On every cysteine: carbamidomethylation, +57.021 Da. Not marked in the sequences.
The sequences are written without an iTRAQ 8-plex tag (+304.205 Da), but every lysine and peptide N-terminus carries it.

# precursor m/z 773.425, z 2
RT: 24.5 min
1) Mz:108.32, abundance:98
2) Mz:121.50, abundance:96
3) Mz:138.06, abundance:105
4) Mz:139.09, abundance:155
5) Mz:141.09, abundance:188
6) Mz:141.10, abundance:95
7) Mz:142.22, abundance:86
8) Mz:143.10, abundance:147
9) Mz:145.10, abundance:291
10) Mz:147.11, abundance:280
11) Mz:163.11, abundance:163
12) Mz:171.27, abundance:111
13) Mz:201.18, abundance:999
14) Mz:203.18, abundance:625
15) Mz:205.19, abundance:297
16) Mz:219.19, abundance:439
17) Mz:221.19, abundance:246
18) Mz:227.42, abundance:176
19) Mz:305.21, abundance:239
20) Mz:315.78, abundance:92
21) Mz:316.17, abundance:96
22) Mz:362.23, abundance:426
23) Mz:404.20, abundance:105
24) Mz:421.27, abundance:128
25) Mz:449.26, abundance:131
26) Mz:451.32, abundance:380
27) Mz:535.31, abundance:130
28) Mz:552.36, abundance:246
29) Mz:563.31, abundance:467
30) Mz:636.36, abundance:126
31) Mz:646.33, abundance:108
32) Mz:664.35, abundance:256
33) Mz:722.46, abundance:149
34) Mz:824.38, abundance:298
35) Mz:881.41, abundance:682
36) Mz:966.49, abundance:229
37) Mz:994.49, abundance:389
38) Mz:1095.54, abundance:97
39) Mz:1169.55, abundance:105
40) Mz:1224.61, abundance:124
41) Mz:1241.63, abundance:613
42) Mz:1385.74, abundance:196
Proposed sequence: GSNTCGITK (confidence 99%)
Mods: only the fixed ones
Backbone bonds with an ion: 8 of 8
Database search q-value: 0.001
Interpreted peaks: 305.21 intact tag | 362.23 b1 | 421.27 a2 | 449.26 b2 | 451.32 y1 | 535.31 a3 | 552.36 y2 | 563.31 b3 | 636.36 a4 | 646.33 b4-H2O | 664.35 b4 | 722.46 y4 | 824.38 b5 | 881.41 b6 | 966.49 a7 | 994.49 b7 | 1095.54 b8

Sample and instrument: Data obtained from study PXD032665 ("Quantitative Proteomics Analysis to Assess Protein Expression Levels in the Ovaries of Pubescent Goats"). Taxon: Capra hircus. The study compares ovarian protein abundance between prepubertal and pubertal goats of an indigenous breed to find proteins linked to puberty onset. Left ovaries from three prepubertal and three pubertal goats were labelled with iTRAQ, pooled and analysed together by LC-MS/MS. Recorded for this sample: strain: Anhui white goat; material: ovary; itraq mix: prepubertal and pubertal ovaries. Cleaved with trypsin. MS/MS acquired on Q Exactive HF.